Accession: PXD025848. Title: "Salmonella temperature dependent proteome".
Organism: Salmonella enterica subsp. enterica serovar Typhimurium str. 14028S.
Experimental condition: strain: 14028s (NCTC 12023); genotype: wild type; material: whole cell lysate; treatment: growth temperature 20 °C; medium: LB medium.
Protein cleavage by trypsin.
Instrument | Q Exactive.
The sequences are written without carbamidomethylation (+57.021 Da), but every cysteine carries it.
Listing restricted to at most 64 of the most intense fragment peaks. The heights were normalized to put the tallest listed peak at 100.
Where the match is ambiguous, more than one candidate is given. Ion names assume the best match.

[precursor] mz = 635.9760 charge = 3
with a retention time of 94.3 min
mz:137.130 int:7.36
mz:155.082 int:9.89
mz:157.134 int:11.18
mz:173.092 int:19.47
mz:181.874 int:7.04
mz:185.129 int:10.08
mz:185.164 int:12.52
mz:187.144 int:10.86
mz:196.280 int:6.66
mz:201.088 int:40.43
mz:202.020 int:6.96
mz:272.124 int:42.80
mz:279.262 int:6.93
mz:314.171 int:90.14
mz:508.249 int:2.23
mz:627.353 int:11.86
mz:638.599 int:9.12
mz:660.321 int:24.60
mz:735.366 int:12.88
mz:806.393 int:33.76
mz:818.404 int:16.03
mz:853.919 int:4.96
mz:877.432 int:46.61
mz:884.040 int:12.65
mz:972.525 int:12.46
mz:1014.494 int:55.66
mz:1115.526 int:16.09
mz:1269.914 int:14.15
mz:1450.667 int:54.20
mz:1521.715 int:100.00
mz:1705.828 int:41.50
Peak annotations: 735.366 y6, 806.393 y7, 877.432 y8, 1014.494 y9, 1115.526 y10, 660.321 y12++, 1450.667 y13, 1521.715 y14, 1705.828 y16, 201.088 b2, 272.124 b3, 173.092 a2, 155.082 int(GP), 157.134 int(AL-CO), 185.129 int(AL), 314.171 int(EAL)
Interpretation: AEALAMGFTHAACGPFVR [99%]
Mods: only the fixed ones
Matched intensity: 81%
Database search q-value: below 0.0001
Neutral mass: 1904.906 Da